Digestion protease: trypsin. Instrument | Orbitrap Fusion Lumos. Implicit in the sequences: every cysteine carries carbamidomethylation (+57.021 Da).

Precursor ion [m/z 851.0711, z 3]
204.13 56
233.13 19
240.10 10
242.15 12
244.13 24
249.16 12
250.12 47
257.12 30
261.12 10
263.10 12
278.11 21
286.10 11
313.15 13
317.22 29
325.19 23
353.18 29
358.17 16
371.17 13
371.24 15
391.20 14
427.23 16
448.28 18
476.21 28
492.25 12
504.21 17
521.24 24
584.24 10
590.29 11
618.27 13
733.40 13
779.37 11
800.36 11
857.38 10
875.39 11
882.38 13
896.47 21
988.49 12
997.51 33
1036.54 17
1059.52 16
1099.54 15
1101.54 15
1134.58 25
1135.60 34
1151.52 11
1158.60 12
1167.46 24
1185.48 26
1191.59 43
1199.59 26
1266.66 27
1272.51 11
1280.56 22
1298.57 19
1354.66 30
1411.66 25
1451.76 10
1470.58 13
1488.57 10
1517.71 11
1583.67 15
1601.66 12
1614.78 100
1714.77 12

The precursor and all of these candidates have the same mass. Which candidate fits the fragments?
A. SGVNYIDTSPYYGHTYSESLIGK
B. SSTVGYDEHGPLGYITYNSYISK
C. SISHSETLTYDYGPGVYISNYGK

A: SGVNYIDTSPYYGHTYSESLIGK.

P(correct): 99%
Explained peaks: y2 at 204.13, b3 at 244.13, y3 at 317.22, b4 at 358.17, int(NYI) at 391.20, b5-NH3 at 504.21, b5 at 521.24, int(PYYGH) at 618.27, y7 at 733.40, y8 at 896.47, y9 at 997.51, y10 at 1134.58, y11 at 1191.59, y12 at 1354.66, y13 at 1517.71, y14 at 1614.78